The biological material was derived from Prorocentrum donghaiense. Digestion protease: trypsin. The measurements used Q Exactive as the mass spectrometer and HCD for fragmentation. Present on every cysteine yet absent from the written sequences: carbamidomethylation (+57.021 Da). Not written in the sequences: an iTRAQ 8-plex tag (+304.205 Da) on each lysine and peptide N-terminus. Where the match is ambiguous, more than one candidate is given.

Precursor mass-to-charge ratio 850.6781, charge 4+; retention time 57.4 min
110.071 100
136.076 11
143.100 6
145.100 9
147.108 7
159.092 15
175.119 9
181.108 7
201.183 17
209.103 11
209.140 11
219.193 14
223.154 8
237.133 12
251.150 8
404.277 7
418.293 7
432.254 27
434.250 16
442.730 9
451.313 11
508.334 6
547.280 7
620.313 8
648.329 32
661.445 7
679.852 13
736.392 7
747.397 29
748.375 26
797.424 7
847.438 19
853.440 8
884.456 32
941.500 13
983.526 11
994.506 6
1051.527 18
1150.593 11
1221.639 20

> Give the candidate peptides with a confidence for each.
1. EGEQVFGVAHIYASFNDTFVHVTDLSGR (0.99)

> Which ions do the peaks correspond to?
110.071 immonium H, 136.076 immonium Y, 175.119 y1, 181.108 AH-CO internal, 209.103 AH internal, 209.140 VH-CO internal, 223.154 HI-CO internal, 237.133 VH internal, 251.150 HI internal, 432.254 y4, 434.250 b1, 442.730 y8++, 547.280 y5, 620.313 b3, 648.329 y6, 679.852 b10++, 736.392 b11++, 747.397 y7, 748.375 b4, 847.438 b5, 853.440 b13++, 884.456 y8, 983.526 y9, 994.506 b6, 1051.527 b7, 1150.593 b8, 1221.639 b9

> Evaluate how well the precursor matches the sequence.
That is an error of -0.2 ppm, since the calculated m/z is 850.6782.

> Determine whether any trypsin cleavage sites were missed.
It has none.

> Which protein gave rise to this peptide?
40S ribosomal protein S14 (PCOR1329_LOCUS12420, A0ABN9QM81, Prorocentrum cordatum), residues 44 to 71; the same sequence is also encoded elsewhere (other genes: 2).